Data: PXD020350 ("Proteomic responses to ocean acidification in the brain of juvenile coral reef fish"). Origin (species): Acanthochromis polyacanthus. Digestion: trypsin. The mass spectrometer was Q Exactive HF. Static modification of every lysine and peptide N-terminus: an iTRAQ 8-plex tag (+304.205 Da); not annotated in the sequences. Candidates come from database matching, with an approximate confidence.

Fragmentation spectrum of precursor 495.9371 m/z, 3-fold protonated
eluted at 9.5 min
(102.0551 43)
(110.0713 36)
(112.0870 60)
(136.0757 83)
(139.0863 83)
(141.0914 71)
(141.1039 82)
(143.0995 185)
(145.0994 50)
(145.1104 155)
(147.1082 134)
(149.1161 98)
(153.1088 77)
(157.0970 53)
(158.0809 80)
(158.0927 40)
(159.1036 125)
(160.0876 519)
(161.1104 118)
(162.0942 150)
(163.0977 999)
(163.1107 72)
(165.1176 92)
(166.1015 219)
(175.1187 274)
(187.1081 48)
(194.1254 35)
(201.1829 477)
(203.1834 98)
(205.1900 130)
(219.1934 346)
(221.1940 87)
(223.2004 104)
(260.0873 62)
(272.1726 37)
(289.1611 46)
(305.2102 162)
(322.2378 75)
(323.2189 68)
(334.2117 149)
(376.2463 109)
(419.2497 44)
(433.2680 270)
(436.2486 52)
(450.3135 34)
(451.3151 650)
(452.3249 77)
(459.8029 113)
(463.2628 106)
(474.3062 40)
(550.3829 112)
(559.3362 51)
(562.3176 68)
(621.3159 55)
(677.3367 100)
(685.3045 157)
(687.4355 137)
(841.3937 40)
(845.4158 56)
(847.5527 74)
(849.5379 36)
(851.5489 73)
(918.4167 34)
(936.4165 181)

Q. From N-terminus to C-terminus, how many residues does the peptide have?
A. The peptide is 8 residues long.

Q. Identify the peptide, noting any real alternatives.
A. QEDSGDVK
Chance of being right: 99%

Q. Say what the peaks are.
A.
102.06,E immonium
305.21,tag ion
433.27,b1
451.32,y1
550.38,y2
677.34,b3
936.42,b6

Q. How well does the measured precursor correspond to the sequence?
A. Calculation gives m/z 495.9383, hence an error of -2.5 ppm.

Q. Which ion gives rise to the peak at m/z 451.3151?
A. At m/z 451.3151 the ion is y1, which denotes the last residue (K), charge 1+.

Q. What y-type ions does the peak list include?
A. y1 and y2.

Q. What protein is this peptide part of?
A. Sodium/potassium-transporting ATPase subunit beta (A0A3Q1G192), residues 131 to 138.